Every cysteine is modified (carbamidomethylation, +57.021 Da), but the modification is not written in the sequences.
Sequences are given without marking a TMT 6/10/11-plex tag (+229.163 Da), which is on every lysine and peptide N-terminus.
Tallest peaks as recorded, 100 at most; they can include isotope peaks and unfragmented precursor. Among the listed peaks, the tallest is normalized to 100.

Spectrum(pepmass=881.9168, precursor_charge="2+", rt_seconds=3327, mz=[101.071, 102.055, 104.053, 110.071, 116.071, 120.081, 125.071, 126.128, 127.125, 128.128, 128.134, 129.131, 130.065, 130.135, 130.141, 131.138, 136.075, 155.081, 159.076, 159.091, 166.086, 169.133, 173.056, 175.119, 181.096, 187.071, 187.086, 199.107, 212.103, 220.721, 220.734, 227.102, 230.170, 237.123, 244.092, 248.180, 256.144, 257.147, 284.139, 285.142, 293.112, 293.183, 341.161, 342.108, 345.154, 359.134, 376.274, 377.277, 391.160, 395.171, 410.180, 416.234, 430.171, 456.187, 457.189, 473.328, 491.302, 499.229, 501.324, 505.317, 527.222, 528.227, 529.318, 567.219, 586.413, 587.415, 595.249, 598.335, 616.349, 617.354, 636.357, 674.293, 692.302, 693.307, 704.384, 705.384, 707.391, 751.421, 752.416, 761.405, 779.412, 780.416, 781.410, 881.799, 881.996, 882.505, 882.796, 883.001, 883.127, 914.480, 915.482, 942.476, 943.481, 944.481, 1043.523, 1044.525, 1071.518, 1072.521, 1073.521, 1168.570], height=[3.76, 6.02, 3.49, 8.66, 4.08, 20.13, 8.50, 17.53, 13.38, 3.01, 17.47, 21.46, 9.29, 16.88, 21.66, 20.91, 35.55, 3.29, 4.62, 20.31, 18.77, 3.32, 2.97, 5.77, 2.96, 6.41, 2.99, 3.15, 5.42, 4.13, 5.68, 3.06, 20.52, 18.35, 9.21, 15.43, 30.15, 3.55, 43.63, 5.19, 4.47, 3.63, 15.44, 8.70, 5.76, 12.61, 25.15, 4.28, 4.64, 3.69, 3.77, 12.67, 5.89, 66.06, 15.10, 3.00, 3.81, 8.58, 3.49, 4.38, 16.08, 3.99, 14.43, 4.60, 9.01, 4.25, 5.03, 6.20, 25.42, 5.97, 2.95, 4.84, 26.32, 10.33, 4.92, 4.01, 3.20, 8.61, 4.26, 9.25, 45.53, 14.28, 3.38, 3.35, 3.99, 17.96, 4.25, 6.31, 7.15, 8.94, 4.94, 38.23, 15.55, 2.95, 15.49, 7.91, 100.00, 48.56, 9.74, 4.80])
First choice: GELSYYEPWGDAF
How sure: 99%
Modified residues: only the fixed ones
Elemental formula: C81[13C]4H112N15[15N]O25
Monoisotopic mass: 1761.8089 Da
Error: +5.7 ppm
Share of listed intensity explained: 80%
Bond coverage: 9 of 12
Explained peaks:
| m/z | ion |
|---|---|
| 1071.518 | b7 |
| 456.187 | int. PWGD |
| 1072.521 | b7 isotope |
| 779.412 | b5 |
| 284.139 | int. PW |
| 942.476 | b6 |
| 136.075 | Imm-Y |
| 256.144 | int. PW-CO |
| 692.302 | y6 |
| 616.349 | b4 |
| 130.141 | tag reporter |
| 129.131 | tag reporter |
| 131.138 | tag reporter |
| 230.170 | cleaved tag |
| 159.091 | Imm-W |
| 120.081 | Imm-F |
| 166.086 | y1 |
| 237.123 | y2 |
| 126.128 | tag reporter |
| 128.134 | tag reporter |
| 130.135 | tag reporter |
| 527.222 | int. PWGDA |
| 943.481 | b6 isotope |
| 1043.523 | a7 |
| 341.161 | int. PWG |
| 457.189 | int. PWGD isotope |
| 529.318 | b3 |
| 780.416 | b5 isotope |
| 127.125 | tag reporter |
| 416.234 | b2 |
| 359.134 | int. WGD |
| 693.307 | y6 isotope |
| 1073.521 | b7 2nd isotope |
| 761.405 | b5-H2O |
| 244.092 | int. GDA |
| 914.480 | a6 |
| 751.421 | a5 |
| 1044.525 | a7 isotope |
| 187.071 | int. DA |
| 598.335 | b4-H2O |
| 102.055 | Imm-E |
| 617.354 | b4 isotope |
| 430.171 | int. WGDA |
| 285.142 | int. PW isotope |
| 595.249 | y5 |
| 915.482 | a6 isotope |
| 674.293 | y6-H2O |
| 1168.570 | b8 |
| 391.160 | y4-H2O |
| 159.076 | int. DA-CO |
| 293.112 | int. YE |
| 528.227 | int. PWGDA isotope |
| 257.147 | int. PW-CO isotope |
| 501.324 | a3 |
| 199.107 | int. EP-CO |
| 227.102 | int. EP |
| 128.128 | tag reporter |
| 173.056 | int. GD |
| 944.481 | b6 2nd isotope |

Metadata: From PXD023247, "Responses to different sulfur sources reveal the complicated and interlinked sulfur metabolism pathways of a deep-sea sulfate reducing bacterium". This sample is of Oceanidesulfovibrio marinus origin. Recorded for this sample: run type: fraction series; strain: CS1; material: cells. The enzyme used for digestion was trypsin. The instrument was Q Exactive Plus, and the fragmentation method was HCD.